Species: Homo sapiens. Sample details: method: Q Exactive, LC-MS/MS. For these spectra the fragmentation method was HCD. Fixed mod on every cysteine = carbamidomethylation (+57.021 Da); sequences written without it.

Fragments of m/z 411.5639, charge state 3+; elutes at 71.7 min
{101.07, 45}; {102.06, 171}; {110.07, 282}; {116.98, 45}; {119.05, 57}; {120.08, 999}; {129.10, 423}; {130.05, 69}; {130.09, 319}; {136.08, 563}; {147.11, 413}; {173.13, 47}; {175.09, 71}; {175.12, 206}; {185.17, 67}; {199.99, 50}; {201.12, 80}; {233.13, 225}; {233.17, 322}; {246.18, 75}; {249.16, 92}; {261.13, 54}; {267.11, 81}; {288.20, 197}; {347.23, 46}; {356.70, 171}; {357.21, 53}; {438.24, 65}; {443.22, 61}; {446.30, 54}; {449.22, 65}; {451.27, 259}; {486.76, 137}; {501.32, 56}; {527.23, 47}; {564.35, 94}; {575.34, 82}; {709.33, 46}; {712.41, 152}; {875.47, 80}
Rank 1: IFPYHEVTVK
Match probability: 0.99
Chemical formula: C60H89N13O15
Mass error: +7.9 ppm
Matched intensity: 76%
Bonds covered: 8 of 9
From protein: Glycogen debranching enzyme (AGL, P35573)
Residues: 1305-1314
Organism: Homo sapiens
Order not fixed by the main ion series: I1-F2
Annotation:
Imm-E 102.06
Imm-H 110.07
Imm-F 120.08
y1-18 129.10
y1-17 130.09
Imm-Y 136.08
y1 147.11
internal VT-28 173.13
internal VT 201.12
internal PY-28 233.13
a2 233.17
y2 246.18
internal PY 261.13
internal HE 267.11
y3 347.23
y6^2 356.70
y7^2 438.24
y4 446.30
y8^2 486.76
internal PYHE 527.23
y5 575.34
y6 712.41
y7 875.47